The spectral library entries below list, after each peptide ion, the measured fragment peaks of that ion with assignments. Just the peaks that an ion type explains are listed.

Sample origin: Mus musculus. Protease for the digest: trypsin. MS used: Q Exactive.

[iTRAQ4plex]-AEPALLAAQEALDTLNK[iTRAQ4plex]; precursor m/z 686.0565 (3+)
mz:101.071 int:4 (Imm-Q); mz:143.082 int:5 (int(AA)); mz:145.108 int:29 (tag ion); mz:157.133 int:3 (int(AL-CO)); mz:185.128 int:5 (int(AL));
mz:200.103 int:13 (int(AQ)); mz:217.082 int:3 (int(DT)); mz:229.119 int:3 (int(LD)); mz:240.098 int:4 (int(QE-H2O)); mz:258.108 int:13 (int(QE));
mz:271.140 int:5 (int(AAQ)); mz:291.215 int:25 (y(1)); mz:311.135 int:2 (int(AQE-H2O)); mz:312.153 int:4 (int(LDT-H2O)); mz:329.145 int:12 (int(AQE));
mz:330.166 int:3 (int(LDT)); mz:345.189 int:20 (b(2)); mz:388.232 int:7 (y(2)-NH3); mz:400.183 int:4 (int(AAQE)); mz:405.258 int:38 (y(2));
mz:442.240 int:4 (b(3)); mz:466.303 int:2 (int(PALLA)); mz:485.284 int:4 (a(4)); mz:513.279 int:42 (b(4)); mz:518.342 int:17 (y(3));
mz:598.368 int:15 (a(5)); mz:601.379 int:2 (y(4)-H2O); mz:619.390 int:31 (y(4)); mz:626.363 int:100 (b(5)); mz:711.455 int:3 (a(6));
mz:716.406 int:6 (y(5)-H2O); mz:717.394 int:4 (y(5)-NH3); mz:734.417 int:32 (y(5)); mz:739.447 int:54 (b(6)); mz:810.484 int:32 (b(7));
mz:829.489 int:3 (y(6)-H2O); mz:847.501 int:20 (y(6)); mz:881.521 int:11 (b(8)); mz:900.523 int:3 (y(7)-H2O); mz:918.538 int:18 (y(7));
mz:1009.586 int:3 (b(9)); mz:1029.568 int:4 (y(8)-H2O); mz:1047.580 int:10 (y(8)); mz:1138.621 int:2 (b(10)); mz:1158.613 int:3 (y(9)-NH3)
Probability: 99%

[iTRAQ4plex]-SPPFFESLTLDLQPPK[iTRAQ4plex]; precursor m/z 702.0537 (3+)
mz:101.071 int:9 (Imm-Q); mz:102.055 int:13 (Imm-E); mz:120.081 int:53 (Imm-F); mz:145.109 int:27 (tag ion); mz:232.140 int:8 (b(1));
mz:243.164 int:9 (y(3)++); mz:291.215 int:100 (y(1)); mz:388.267 int:66 (y(2)); mz:485.321 int:69 (y(3)); mz:573.314 int:20 (b(4));
mz:596.353 int:12 (y(4)-NH3); mz:618.292 int:9 (int(PPFFE)); mz:720.384 int:16 (b(5)); mz:849.425 int:18 (b(6)); mz:918.446 int:15 (b(7)-H2O);
mz:936.459 int:14 (b(7))
Probability: 99%

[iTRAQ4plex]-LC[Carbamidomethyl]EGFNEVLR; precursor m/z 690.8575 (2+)
mz:120.081 int:9 (Imm-F); mz:145.109 int:50 (tag ion); mz:158.092 int:9 (y(1)-NH3); mz:175.119 int:67 (y(1)); mz:230.198 int:18 (a(1));
mz:244.093 int:8 (int(NE)); mz:258.193 int:21 (b(1)); mz:271.176 int:11 (y(2)-NH3); mz:288.203 int:9 (y(2)); mz:290.080 int:4 (int(C[Carbamidomethyl]E));
mz:319.140 int:4 (int(GFN)); mz:343.161 int:5 (int(NEV)); mz:347.102 int:8 (int(C[Carbamidomethyl]EG)); mz:387.271 int:22 (y(3)); mz:390.231 int:6 (a(2));
mz:418.224 int:10 (b(2)); mz:448.184 int:6 (int(EGFN)); mz:516.313 int:7 (y(4)); mz:519.272 int:6 (a(3)); mz:547.267 int:17 (b(3));
mz:604.289 int:20 (b(4)); mz:613.331 int:9 (y(5)-NH3); mz:630.357 int:10 (y(5)); mz:681.851 int:4 (precursor-H2O++); mz:682.347 int:4 (precursor-NH3++);
mz:723.362 int:9 (a(5)); mz:751.357 int:16 (b(5)); mz:777.427 int:10 (y(6)); mz:817.423 int:4 (y(7)-NH3); mz:834.448 int:60 (y(7));
mz:865.400 int:23 (b(6)); mz:945.474 int:8 (y(8)-H2O); mz:963.489 int:34 (y(8)); mz:966.447 int:4 (a(7)); mz:994.443 int:29 (b(7));
mz:1093.511 int:7 (b(8)); mz:1105.508 int:4 (y(9)-H2O); mz:1106.495 int:9 (y(9)-NH3); mz:1123.520 int:100 (y(9))
Probability: 99%

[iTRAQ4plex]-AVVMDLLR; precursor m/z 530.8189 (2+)
mz:104.053 int:7 (Imm-M); mz:145.108 int:37 (tag ion); mz:158.092 int:17 (y(1)-NH3); mz:175.119 int:100 (y(1)); mz:188.151 int:19 (a(1));
mz:216.146 int:32 (b(1)); mz:271.176 int:16 (y(2)-NH3); mz:288.203 int:16 (y(2)); mz:315.215 int:30 (b(2)); mz:401.287 int:60 (y(3));
mz:414.283 int:21 (b(3)); mz:647.353 int:25 (y(5)); mz:660.351 int:51 (b(5)); mz:746.423 int:40 (y(6)); mz:845.492 int:52 (y(7))
Probability: 99%

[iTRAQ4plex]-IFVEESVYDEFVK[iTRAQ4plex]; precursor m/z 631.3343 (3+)
mz:102.055 int:12 (Imm-E); mz:120.081 int:73 (Imm-F); mz:136.076 int:84 (Imm-Y); mz:145.108 int:26 (tag ion); mz:291.214 int:100 (y(1));
mz:390.282 int:31 (y(2)); mz:405.260 int:11 (b(2)); mz:504.330 int:18 (b(3)); mz:537.352 int:16 (y(3)); mz:633.373 int:21 (b(4));
mz:666.400 int:10 (y(4)); mz:762.418 int:15 (b(5)); mz:781.424 int:11 (y(5)); mz:831.436 int:30 (b(6)-H2O); mz:849.447 int:16 (b(6));
mz:930.503 int:12 (b(7)-H2O); mz:944.485 int:11 (y(6))
Probability: 99%

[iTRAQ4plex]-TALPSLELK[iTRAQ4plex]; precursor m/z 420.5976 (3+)
mz:102.055 int:6 (Imm-E); mz:145.108 int:32 (tag ion); mz:246.156 int:8 (b(1)); mz:291.215 int:100 (y(1)); mz:317.194 int:26 (b(2));
mz:402.283 int:20 (a(3)); mz:404.299 int:42 (y(2)); mz:430.278 int:63 (b(3)); mz:515.331 int:19 (y(3)-H2O); mz:533.342 int:15 (y(3));
mz:596.353 int:18 (b(5)-H2O); mz:614.364 int:10 (b(5))
Probability: 99%